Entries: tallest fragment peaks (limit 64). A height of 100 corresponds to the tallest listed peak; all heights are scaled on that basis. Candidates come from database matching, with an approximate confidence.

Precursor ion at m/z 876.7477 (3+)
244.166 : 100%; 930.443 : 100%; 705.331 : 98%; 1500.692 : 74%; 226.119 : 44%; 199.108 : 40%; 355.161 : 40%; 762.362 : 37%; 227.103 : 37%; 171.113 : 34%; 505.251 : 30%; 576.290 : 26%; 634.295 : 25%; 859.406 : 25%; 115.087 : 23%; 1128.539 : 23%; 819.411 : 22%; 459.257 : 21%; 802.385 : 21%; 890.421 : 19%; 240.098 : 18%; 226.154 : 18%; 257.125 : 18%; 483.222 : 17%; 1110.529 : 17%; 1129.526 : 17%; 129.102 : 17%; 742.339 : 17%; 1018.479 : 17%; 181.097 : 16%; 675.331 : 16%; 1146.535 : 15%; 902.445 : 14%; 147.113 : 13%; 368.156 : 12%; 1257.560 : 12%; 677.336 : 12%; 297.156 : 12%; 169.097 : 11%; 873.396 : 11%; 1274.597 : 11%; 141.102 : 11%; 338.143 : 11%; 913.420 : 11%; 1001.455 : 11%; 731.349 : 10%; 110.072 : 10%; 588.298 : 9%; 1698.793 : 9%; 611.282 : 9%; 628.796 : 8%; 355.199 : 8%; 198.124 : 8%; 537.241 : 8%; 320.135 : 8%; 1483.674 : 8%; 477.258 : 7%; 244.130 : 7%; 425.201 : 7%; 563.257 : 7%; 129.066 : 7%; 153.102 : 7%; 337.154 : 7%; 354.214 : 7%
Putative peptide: APAQHAEPQPTPEQQQQSSESQPK
Match confidence: 99%
Modified residues: none
Chemical formula: C109H170N34O42
Theoretical neutral mass: 2627.2212 Da
Precursor error: +0.0 ppm
Share of listed intensity explained: 87%
Bonds covered: 17 of 23
Neutral mass: 2627.221 Da
Interpreted peaks:
y1: 147.113
y2: 244.166
y4: 459.257
y5: 588.298
y6: 675.331
y7: 762.362
y8: 890.421
y9: 1018.479
y10: 1146.535
y11: 1274.597
y13: 1500.692
y15: 1698.793
b2: 169.097
b5: 505.251
b6: 576.290
b7: 705.331
b8: 802.385
b9: 930.443
b11: 1128.539
y1-H2O: 129.102
y2-H2O: 226.154
y3-H2O: 354.214
y3-NH3: 355.199
y8-NH3: 873.396
y9-NH3: 1001.455
y11-NH3: 1257.560
y11-H2O²⁺: 628.796
y13-NH3: 1483.674
y13-NH3²⁺: 742.339
b9-NH3: 913.420
b11-H2O: 1110.529
a2: 141.102
a5: 477.258
a7: 677.336
a9: 902.445
internal PT-CO: 171.113
internal PT-H2O: 181.097
internal PQ-CO: 198.124
internal PT: 199.108
internal PQ: 226.119
internal EP: 227.103
internal QQ: 257.125
internal PAQ: 297.156
internal HAE-H2O: 320.135
internal HAE: 338.143
internal EPQ: 355.161
internal PTPE: 425.201
internal PEQQ: 483.222
internal PEQQQ: 611.282
internal PAQHAE: 634.295
imm H: 110.072

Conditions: The study covers Spodoptera frugiperda and Trichoplusia ni. The protein sample was treated with trypsin for digestion. Fragment peaks have been charge-reduced to 1+ wherever their charge could be determined.